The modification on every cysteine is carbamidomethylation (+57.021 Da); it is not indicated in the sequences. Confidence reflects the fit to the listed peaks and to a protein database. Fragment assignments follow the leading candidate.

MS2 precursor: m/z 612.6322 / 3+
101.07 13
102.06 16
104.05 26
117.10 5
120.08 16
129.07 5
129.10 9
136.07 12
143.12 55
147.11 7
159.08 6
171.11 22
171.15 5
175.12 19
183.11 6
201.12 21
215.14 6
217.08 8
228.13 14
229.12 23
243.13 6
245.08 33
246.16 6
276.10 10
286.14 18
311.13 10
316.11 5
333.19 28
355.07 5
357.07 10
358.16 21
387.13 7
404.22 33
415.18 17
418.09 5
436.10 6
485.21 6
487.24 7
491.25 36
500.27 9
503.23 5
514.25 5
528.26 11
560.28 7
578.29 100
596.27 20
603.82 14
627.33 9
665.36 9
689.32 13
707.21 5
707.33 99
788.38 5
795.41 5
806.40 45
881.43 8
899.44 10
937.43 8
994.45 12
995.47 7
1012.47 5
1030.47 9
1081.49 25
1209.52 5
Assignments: imm Q (101.07), imm E (102.06), imm M (104.05), a2 (143.12), int SA (159.08), b2 (171.11), y1 (175.12), int LD-CO (201.12), int EL-CO (215.14), int ES (217.08), int VQ (228.13), int LD (229.12), int EL (243.13), int DE (245.08), y2 (246.16), int SGM (276.10), b3 (286.14), y3 (333.19), int LDE (358.16), y4 (404.22), b4 (415.18), y5 (491.25), a5 (500.27), b5 (528.26), y6-H2O (560.28), y6 (578.29), y12-H2O^2 (596.27), b6 (627.33), y7-H2O (689.32), y7 (707.33), y8-H2O (788.38), y8 (806.40), b9-H2O (881.43), b9 (899.44), y9 (937.43), y10 (994.45), b10-H2O (1012.47), b10 (1030.47), y11 (1081.49)
Top candidate: GLDELVQSGMVESSASAR
Confidence in the match: 99%
Modifications: none; Molecular formula: C74H126N22O30S; Theoretical neutral mass: 1834.8731 Da; Precursor error: +0.9 ppm; Share of listed intensity explained: 82%; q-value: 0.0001; Order taken from the database: G1-L2

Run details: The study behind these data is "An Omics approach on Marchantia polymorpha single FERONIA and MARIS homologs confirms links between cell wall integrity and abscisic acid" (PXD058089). Sample from Marchantia polymorpha. Experimental condition: run type: fraction series; material: thallus with rhizoids; pooled conditions: Tak-1, Tak-2, Mpfer-1, Mpmri-1; extract: strong cation exchange fractionation; fraction: SCX fraction 5. Cleavage enzyme: trypsin. Measured on Q Exactive Plus (HCD).